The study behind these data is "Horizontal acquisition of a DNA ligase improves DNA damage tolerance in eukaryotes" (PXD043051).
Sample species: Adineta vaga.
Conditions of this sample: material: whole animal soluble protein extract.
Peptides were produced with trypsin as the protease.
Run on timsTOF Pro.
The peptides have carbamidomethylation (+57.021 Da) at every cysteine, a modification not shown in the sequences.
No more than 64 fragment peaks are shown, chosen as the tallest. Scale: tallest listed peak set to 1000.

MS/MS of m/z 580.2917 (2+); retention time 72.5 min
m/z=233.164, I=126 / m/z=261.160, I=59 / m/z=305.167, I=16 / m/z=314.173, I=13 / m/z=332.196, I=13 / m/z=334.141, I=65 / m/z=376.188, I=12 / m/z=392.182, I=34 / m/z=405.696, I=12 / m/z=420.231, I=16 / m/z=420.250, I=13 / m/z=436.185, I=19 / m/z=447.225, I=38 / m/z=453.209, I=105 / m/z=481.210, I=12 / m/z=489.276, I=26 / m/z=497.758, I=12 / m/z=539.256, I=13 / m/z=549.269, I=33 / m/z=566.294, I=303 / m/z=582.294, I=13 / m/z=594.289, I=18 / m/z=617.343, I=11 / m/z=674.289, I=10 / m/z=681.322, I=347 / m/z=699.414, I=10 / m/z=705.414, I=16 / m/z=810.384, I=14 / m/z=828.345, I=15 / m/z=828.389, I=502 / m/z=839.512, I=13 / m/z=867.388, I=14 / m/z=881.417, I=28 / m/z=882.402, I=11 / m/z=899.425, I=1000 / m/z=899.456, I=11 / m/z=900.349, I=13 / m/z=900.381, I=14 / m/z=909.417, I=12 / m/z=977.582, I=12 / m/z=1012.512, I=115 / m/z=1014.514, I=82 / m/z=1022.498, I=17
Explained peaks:
- a2, 233.164
- b2, 261.160
- b3, 332.196
- internal AFD, 334.141
- internal FDL, 376.188
- internal DLY, 392.182
- y6-H2O^2, 405.696
- y3-NH3, 436.185
- internal LAFD, 447.225
- y3, 453.209
- y8-H2O^2, 497.758
- y4-NH3, 549.269
- y4, 566.294
- b5, 594.289
- y5, 681.322
- y6-H2O, 810.384
- y6, 828.389
- y7-H2O, 881.417
- y7-NH3, 882.402
- y7, 899.425
- y8, 1012.512
Best hit: FLAFDLYDR (0.99)
Mods: none
Formula: C56H78N12O15
Theoretical neutral mass: 1158.5710 Da
Matched intensity: 88%
Bonds covered: 6 of 8
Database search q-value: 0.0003
Order not shown by the fragments: Y7-R9